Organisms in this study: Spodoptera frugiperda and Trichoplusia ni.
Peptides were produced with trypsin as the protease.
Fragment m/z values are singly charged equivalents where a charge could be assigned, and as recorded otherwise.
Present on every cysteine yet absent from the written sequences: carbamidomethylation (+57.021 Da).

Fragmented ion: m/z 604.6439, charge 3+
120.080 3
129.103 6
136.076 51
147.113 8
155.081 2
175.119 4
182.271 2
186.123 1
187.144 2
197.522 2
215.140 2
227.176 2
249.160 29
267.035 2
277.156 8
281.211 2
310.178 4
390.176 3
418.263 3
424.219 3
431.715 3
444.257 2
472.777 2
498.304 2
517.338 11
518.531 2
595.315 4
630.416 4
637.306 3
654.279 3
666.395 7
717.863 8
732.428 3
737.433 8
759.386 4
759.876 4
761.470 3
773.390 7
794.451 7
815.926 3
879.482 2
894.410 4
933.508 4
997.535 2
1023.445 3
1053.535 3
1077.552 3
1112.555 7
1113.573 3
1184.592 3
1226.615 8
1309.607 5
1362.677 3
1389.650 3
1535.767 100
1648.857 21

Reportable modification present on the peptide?
No.

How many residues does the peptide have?
A total of 15 residues.

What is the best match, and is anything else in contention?
YLTSVRPLLDDDNYK
Probability: 0.99
Other contenders: none in contention

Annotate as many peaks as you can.
1535.767 → y13+
136.076 → immonium Y
249.160 → a2+
1648.857 → y14+
717.863 → y12++
147.113 → y1+
277.156 → b2+
129.103 → y1-H2O+
310.178 → y2+
759.876 → y13-NH3++
759.386 → y13-H2O++
815.926 → y14-H2O++
654.279 → y5+
424.219 → y3+
444.257 → int TSVR
187.144 → int LT-CO
215.140 → int LT
227.176 → int LL

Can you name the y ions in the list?
y1, y2, y3, y5, y12, y13 and y14.